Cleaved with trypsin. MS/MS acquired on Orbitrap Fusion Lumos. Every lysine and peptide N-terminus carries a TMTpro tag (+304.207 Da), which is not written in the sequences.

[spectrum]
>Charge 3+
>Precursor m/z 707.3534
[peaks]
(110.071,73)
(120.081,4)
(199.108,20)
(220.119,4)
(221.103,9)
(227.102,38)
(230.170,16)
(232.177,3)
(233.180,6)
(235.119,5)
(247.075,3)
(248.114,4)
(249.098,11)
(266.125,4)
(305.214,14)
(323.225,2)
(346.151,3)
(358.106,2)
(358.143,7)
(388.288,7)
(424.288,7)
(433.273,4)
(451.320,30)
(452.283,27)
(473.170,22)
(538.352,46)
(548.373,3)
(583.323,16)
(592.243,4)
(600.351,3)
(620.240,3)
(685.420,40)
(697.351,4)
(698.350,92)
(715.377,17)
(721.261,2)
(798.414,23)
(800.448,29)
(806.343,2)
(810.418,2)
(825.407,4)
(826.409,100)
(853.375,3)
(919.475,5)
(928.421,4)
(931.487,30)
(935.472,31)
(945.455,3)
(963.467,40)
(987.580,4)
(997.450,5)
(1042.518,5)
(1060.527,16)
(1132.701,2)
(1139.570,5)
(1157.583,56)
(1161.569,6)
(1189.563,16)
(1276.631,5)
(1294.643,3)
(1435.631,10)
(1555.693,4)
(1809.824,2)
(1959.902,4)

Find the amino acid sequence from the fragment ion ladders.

The 3+ precursor ion, m/z 707.3534, has neutral mass 2119.038 Da.

y-ion series, C-terminus onward, starting at 19.018 (water plus a proton):
y1 451.320: +432.302 = K(+304.21)
y2 538.352: +87.032 = S
y3 685.420: +147.068 = F
y4 800.448: +115.028 = D
y5 931.487: +131.039 = M
y7 1157.583: +226.096 = possibly E + P
y8 1294.643: +137.060 = H
Intact peptide (MH+) less the final y ion: 825.40 = a gap, not read here

b ladder as read from the N-terminus, with a proton (1.007) as the base:
b1 452.283: +451.276 = F with the terminal +304.21
b2 583.323: +131.040 = M
b3 698.350: +115.027 = D
b4 826.409: +128.059 = Q
b5 963.467: +137.058 = H
b6 1060.527: +97.060 = P
b7 1189.563: +129.036 = E
b9 1435.631: +246.068 = possibly D + M
Final b -> MH+ less water: 666.40 = a gap, not read here

The spectrum is assigned to FMDQHPEMDFSK, calculated mass 2119.036 Da.

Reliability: secure, 99%
Ion assignments: 451.32 y1+ | 538.35 y2+ | 685.42 y3+ | 800.45 y4+ | 931.49 y5+ | 1157.58 y7+ | 1294.64 y8+ | 452.28 b1+ | 583.32 b2+ | 698.35 b3+ | 826.41 b4+ | 963.47 b5+ | 1060.53 b6+ | 1189.56 b7+ | 1435.63 b9+ | 1139.57 y7-H2O+ | 1276.63 y8-H2O+ | 945.46 b5-H2O+ | 1042.52 b6-H2O+ | 424.29 a1+ | 798.41 a4+ | 935.47 a5+ | 1161.57 a7+ | 199.11 internal PE-CO | 227.10 internal PE | 235.12 internal HP | 247.08 internal MD | 266.13 internal QH | 358.14 internal PEM | 473.17 internal PEMD | 620.24 internal PEMDF | 110.07 H immonium | 120.08 F immonium | 305.21 whole tag